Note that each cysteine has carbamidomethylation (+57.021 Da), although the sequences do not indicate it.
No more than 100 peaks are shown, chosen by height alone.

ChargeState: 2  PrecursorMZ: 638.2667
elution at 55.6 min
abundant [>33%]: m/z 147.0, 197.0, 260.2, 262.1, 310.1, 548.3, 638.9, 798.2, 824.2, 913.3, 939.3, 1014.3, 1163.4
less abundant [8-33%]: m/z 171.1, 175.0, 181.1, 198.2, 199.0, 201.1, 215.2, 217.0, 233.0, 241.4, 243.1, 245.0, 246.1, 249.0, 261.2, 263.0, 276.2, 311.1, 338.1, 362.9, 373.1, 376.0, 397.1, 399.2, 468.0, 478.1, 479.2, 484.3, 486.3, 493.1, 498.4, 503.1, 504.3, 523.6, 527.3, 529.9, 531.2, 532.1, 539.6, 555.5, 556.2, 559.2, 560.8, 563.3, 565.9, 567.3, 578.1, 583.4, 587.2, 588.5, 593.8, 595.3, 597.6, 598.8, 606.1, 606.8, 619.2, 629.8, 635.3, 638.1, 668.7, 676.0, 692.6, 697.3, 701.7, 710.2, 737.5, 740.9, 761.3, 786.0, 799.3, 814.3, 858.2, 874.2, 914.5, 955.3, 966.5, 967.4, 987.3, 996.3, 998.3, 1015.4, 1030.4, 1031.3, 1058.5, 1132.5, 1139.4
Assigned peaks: y1 at 147.0 | y2 at 260.2 | y4 at 504.3 | y5 at 635.3 | y6 at 798.2 | y7 at 913.3 | y8 at 1014.3 | b2 at 262.1 | b3 at 362.9 | b4 at 478.1 | y2-NH3 at 243.1 | b2-NH3 at 245.0 | b8-H2O at 998.3 | y7 isotope at 914.5 | y8 isotope at 1015.4
Best match: M[+15.9949]NTDYMEDLK (0.99)
Monoisotopic mass: 1274.5159 Da
Precursor error: +2.3 ppm
Share of listed intensity explained: 23%
Cleavages seen: 7 of 9
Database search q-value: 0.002
Protein match: Transcriptional regulator, Fur family (HMPREF0389_00964, D6GQI9)
Protein positions: 4-13
Species: Filifactor alocis
Precursor neutral mass: 1274.519 Da
Residues whose order the peaks leave open: M1-N2, E7-D8

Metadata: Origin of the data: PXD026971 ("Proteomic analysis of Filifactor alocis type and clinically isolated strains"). The sample analysed here came from Filifactor alocis. Plate-grown cells (FAA, anaerobic, 3 days) suspended in PBS, digested with PreOmics iST kit; nano-LC C18 (EASY-Spray) 110 min gradient, Orbitrap Fusion DDA, HCD ion trap MS/MS; pooled reference sample for Progenesis label-free quantification. The sample: material: cells; medium: fastidious anaerobe agar; time: 3 days; extract: tryptic digest (PreOmics iST). The peptides come from proteins digested with trypsin. MS instrument: Orbitrap Fusion | fragmentation: HCD. Fragment tolerance: 0.5 m/z.